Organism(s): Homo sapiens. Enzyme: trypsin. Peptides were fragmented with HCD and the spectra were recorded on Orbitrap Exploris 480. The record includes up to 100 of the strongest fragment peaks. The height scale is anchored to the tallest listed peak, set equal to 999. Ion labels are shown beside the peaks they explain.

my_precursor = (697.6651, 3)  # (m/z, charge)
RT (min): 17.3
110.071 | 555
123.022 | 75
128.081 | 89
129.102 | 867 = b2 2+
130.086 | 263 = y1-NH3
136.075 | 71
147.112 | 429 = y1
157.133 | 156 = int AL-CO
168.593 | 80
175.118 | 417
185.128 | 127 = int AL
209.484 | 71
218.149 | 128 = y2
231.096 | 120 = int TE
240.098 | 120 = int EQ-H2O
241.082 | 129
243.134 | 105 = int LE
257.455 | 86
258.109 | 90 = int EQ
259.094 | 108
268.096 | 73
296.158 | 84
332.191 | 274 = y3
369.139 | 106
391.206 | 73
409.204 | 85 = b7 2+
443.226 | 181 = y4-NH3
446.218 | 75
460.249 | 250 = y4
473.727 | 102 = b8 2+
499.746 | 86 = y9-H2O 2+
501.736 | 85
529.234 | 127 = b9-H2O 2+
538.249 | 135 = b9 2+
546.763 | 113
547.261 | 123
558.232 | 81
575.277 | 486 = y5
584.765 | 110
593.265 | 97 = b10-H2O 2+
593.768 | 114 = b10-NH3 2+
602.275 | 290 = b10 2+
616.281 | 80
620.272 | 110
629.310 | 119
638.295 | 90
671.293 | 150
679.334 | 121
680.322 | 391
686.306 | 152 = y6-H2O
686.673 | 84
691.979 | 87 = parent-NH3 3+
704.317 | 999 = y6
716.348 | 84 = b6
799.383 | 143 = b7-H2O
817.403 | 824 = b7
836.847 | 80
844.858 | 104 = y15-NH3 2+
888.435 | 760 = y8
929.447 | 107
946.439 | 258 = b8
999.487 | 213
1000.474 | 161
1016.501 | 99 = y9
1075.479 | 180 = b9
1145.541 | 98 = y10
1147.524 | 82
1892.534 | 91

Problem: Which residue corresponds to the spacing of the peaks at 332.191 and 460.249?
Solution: The peaks are 128.058 apart, matching glutamine (Q) with residue mass 128.059.

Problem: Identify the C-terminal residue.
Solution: K = lysine.

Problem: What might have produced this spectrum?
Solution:
- KKEENSTEEQALEDQNAK	confident

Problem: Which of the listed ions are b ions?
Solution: b2, b6, b7, b8, b9 and b10.

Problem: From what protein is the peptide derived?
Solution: Something about silencing protein 10 (UTP3, Q9NQZ2), residues 391 to 408.